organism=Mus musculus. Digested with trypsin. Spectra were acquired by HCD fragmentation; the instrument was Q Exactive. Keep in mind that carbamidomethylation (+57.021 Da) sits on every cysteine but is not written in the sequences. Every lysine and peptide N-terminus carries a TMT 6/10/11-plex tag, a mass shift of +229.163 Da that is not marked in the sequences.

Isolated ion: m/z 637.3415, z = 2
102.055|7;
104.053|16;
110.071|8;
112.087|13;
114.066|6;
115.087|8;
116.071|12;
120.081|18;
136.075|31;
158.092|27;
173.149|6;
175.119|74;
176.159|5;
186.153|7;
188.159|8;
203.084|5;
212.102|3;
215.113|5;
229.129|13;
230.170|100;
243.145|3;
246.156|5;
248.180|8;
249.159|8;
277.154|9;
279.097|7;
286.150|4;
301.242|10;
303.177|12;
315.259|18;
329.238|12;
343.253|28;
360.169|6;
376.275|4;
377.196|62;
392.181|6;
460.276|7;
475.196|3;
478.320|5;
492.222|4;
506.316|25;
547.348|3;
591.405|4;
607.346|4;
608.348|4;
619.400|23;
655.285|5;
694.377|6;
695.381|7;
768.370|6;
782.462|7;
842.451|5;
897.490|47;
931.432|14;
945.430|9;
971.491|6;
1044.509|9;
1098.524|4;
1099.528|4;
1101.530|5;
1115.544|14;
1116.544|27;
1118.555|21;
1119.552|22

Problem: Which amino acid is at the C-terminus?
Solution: R = arginine.

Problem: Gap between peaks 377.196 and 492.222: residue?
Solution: Measured gap 115.026 versus residue mass 115.027: a match to aspartate (D).

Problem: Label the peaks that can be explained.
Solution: 104.053 is Imm-M, 112.087 is Imm-R-NH3, 136.075 is Imm-Y, 158.092 is y1-NH3, 175.119 is y1, 203.084 is int. MA, 229.129 is y2-NH3, 230.170 is cleaved tag, 246.156 is y2, 249.159 is int. YL-CO, 277.154 is int. YL, 279.097 is int. YD, 315.259 is a1, 343.253 is b1, 360.169 is y3-NH3, 377.196 is y3, 392.181 is int. LYD, 475.196 is y4-NH3, 478.320 is a2, 492.222 is y4, 506.316 is b2, 591.405 is a3, 619.400 is b3, 655.285 is y5, 768.370 is y6, 782.462 is b4, 897.490 is b5, 931.432 is y7

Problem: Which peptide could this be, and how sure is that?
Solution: {"LYLYDMAR": "99%"}

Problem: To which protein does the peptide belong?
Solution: CST complex subunit TEN1 (Ten1, Q9D7K2), residues 31 to 38.

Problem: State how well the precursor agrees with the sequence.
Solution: Against the calculated m/z of 637.3442, the error is -4.3 ppm.

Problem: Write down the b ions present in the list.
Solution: b1, b2, b3, b4 and b5.